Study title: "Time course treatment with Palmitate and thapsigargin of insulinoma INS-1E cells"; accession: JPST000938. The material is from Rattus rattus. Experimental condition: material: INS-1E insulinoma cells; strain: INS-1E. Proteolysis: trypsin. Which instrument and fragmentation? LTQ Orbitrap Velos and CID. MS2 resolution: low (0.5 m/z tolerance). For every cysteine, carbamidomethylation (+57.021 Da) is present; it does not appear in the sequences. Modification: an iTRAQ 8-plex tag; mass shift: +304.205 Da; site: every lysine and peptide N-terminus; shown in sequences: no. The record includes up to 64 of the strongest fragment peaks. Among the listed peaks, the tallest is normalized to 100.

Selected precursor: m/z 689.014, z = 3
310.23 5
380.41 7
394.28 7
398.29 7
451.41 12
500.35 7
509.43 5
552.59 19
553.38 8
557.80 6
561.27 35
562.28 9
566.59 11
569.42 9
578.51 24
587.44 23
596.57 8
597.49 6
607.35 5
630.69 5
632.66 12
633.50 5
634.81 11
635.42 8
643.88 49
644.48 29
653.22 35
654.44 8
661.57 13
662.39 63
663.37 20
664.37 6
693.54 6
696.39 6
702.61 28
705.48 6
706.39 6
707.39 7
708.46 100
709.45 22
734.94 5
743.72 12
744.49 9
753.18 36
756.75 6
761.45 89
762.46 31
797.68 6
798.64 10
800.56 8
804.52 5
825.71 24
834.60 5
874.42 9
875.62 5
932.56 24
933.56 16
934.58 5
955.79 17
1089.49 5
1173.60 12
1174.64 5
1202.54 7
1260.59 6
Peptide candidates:
#1 STGGTPPDSSLVTYELH	99%
Modifications: only the fixed ones | Molecular formula: C83[13C]7H141N22[15N]O32 | Monoisotopic mass: 2064.0318 Da | Intensity explained: 65% | Backbone bonds with an ion: 10 of 16 | From protein: Dynactin subunit 2 (Dctn2, Q6AYH5) | Precursor neutral mass: 2064.020 Da | Termini: one end was not made by the enzyme | Stretches of unproven order: S1-G4, P7-D8, E15-L16
Peak identities: 398.29 (y3), 500.35 (b8-H2O++), 509.43 (b8++), 561.27 (y4), 562.28 (y4 isotope), 587.44 (b10-H2O++), 596.57 (b10++), 607.35 (b4), 643.88 (b11-H2O++), 653.22 (b11++), 662.39 (y5), 663.37 (y5 isotope), 693.54 (b12-H2O++), 702.61 (b12++), 708.46 (b5), 709.45 (b5 isotope), 753.18 (b13++), 761.45 (y6), 762.46 (y6 isotope), 825.71 (b14-H2O++), 834.60 (b14++), 874.42 (y7), 875.62 (y7 isotope), 955.79 (b16++), 1173.60 (b10-H2O), 1174.64 (b10-H2O isotope), 1260.59 (y11)